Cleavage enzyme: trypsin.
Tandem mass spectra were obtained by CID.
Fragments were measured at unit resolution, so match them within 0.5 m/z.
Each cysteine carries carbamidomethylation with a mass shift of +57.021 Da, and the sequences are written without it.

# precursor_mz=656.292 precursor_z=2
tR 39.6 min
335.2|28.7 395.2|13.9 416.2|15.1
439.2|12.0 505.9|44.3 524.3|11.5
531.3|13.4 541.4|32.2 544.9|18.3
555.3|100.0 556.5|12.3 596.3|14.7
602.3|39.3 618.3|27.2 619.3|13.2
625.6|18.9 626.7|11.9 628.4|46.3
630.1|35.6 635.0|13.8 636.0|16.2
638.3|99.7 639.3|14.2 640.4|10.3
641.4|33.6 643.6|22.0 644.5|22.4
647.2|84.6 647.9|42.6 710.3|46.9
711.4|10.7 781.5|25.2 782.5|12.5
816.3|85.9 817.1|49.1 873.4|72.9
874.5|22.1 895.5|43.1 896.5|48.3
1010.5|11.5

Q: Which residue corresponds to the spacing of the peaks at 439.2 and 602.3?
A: A difference of 163.1 is observed; it matches tyrosine (Y), residue mass 163.1.

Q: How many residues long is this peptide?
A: The peptide has 10 residues.

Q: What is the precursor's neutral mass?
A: 1310.569 Da = 2 × (m/z − 1.00728).

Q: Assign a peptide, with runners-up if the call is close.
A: {"SDVHYWEYGR": "99%"}

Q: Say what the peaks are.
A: 395.2 (y3); 439.2 (b4); 505.9 (y7^2); 524.3 (y4); 555.3 (y8^2); 602.3 (b5); 647.2 (precursor-H2O^2); 710.3 (y5); 711.4 (y5 13C); 873.4 (y6); 874.5 (y6 13C); 1010.5 (y7)